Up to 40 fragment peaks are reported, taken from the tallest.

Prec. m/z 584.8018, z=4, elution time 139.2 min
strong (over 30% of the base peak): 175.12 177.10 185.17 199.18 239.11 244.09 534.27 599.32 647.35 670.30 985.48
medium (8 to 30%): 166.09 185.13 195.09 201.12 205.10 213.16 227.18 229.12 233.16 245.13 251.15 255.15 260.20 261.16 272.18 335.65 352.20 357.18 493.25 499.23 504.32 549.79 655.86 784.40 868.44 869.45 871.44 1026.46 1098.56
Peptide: THLM[Oxidation]GNIDQLVLNSHLPFDR
Match confidence: very strong
PTMs: oxidation on M4; Calculated mass: 2335.1743 Da; Error: +1.6 ppm; Explained intensity: 68%; Protein match: MTOR-associated protein MEAK7 (eak-7, Q21342); Residues: 177-196; Protein's organism: Caenorhabditis elegans; Observed mass: 2335.178 Da; Order taken from the database: T1-H2, G5-N6, I7-Q9, P17-D19
Peak assignments: {"y1": 175.12, "internal-LV-CO": 185.17, "internal-ID-CO": 201.12, "internal-LV": 213.16, "internal-ID": 229.12, "b2": 239.11, "internal-DQ": 244.09, "internal-PF": 245.13, "internal-HL": 251.15, "b6++": 335.65, "b3": 352.20, "internal-IDQ": 357.18, "y8++": 493.25, "b4": 499.23, "y4": 534.27, "y9++": 549.79, "y10++": 599.32, "y5": 647.35, "y11++": 655.86, "b6": 670.30, "y6": 784.40, "y7": 871.44, "y8": 985.48, "b9": 1026.46, "y9": 1098.56}

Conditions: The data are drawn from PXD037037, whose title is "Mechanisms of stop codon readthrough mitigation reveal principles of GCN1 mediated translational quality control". Organisms in this study: Caenorhabditis elegans and Homo sapiens. Enzyme: trypsin. Fragmentation was carried out by HCD, with Q Exactive HF as the instrument.